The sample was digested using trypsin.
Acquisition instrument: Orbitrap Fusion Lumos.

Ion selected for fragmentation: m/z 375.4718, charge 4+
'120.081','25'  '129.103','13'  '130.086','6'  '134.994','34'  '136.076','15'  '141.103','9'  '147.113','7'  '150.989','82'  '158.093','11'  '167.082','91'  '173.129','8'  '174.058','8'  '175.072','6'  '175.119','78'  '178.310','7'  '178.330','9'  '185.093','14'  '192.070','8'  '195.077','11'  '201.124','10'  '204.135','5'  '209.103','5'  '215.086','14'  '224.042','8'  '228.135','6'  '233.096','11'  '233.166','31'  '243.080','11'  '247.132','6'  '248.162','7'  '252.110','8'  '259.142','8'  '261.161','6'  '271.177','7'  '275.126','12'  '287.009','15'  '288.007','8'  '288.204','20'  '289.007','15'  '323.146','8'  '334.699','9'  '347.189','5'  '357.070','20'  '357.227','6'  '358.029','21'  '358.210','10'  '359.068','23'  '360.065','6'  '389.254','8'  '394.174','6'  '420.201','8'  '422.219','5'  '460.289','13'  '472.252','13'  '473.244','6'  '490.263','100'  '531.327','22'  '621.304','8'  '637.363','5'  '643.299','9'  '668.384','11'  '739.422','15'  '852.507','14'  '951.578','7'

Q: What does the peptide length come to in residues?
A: 15 residues in total.

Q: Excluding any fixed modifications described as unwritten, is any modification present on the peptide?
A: None to report.

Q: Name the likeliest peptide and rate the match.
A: KPAGGHVLAHAATIR
Probability correct: 99%

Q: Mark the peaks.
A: 158.093: y_1-NH3+ | 175.119: y_1+ | 252.110: internal-GGH | 271.177: y_2-NH3+ | 288.204: y_2+ | 323.146: internal-AGGH | 334.699: y_6++ | 389.254: y_3+ | 420.201: internal-PAGGH | 460.289: y_4+ | 531.327: y_5+ | 637.363: y_13++ | 668.384: y_6+ | 739.422: y_7+ | 852.507: y_8+ | 951.578: y_9+

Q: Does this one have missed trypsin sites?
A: No missed cleavages.

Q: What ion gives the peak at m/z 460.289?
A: The peak at m/z 460.289 belongs to y_4+, i.e. the last 4 residues (ATIR), charge 1+.

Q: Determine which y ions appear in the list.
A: y1, y2, y3, y4, y5, y6, y7, y8, y9 and y13.